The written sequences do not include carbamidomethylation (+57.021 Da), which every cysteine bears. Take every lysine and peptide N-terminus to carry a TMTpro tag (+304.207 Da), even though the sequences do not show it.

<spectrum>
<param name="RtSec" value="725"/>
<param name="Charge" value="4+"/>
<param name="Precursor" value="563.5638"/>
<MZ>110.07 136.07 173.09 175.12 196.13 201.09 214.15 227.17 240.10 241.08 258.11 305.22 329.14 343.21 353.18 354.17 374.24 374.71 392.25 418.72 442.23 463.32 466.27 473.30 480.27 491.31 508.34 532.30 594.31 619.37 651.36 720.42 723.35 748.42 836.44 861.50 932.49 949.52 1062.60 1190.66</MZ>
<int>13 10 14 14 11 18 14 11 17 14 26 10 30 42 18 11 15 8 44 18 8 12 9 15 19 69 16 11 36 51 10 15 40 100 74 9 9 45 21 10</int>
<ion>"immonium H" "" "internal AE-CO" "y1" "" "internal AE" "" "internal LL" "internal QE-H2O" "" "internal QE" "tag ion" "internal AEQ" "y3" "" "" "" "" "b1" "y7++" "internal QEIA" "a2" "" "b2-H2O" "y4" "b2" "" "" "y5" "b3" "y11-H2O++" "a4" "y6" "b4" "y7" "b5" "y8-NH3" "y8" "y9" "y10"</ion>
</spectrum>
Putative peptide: SVQEIAEQLLLENHPAR
Chance of being right: 0.99
Elemental formula: C92[13C]7H164N26[15N]2O31; Error: -1.4 ppm; Cleavages seen: 14 of 16; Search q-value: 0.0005; Protein: Dystonin (DST, Q03001); Residues: 757-773; Neutral mass: 2250.226 Da

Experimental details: The sample originates from Homo sapiens. Recorded for this sample: run type: fraction series; material: spinal cord tissue; extract: high-pH reversed-phase peptide fraction; fraction: 87. Digestion of the proteins employed trypsin. Spectra from Orbitrap Astral, fragmentation method HCD.